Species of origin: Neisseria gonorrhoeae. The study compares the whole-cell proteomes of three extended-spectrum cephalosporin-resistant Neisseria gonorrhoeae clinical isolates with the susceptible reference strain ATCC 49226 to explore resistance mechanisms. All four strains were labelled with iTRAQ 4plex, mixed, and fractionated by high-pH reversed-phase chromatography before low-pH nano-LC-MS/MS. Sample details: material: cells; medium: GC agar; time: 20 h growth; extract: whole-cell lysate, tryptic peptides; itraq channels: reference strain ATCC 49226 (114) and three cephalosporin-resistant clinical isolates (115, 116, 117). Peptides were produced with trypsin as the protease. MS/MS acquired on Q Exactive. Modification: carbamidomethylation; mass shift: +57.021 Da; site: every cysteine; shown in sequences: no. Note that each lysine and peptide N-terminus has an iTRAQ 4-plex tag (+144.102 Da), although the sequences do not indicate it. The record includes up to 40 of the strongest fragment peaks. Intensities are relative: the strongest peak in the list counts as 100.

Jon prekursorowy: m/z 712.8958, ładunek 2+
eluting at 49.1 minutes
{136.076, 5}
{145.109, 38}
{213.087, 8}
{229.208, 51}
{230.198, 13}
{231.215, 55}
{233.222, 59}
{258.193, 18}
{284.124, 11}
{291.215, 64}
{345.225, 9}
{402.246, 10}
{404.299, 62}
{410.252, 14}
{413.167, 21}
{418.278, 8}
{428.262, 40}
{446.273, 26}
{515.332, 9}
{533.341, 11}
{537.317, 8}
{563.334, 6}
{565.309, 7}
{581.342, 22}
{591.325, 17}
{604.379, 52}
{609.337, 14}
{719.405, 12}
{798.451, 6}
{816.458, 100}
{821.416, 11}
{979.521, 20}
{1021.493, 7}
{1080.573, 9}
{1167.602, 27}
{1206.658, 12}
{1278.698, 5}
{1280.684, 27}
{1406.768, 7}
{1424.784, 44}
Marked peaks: y(6) = 816.458, y(1) = 291.215, y(2) = 404.299, y(4) = 604.379, precursor = 1424.784, b(3)-H2O = 428.262, intact tag = 145.109, y(9) = 1167.602, b(3) = 446.273, a(4) = 581.342, int(PDAE) = 413.167, y(7) = 979.521, b(1) = 258.193, b(4)-H2O = 591.325, b(4) = 609.337, a(1) = 230.198, y(5) = 719.405, int(PDA) = 284.124, y(3) = 533.341, b(6) = 821.416, b(2) = 345.225, y(8) = 1080.573, y(3)-H2O = 515.332, int(PD) = 213.087, a(3) = 418.278, b(8) = 1021.493, y(6)-H2O = 798.451, Imm-Y = 136.076
Sequences that fit:
  LSTYPDAEIK, high
Modified residues: only the fixed ones | Error: -2.2 ppm | Intensity explained: 72% | Cleavages seen: 9 of 9 | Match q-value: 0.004 | Peptide ends: one end was not made by the enzyme | Stretches of unproven order: none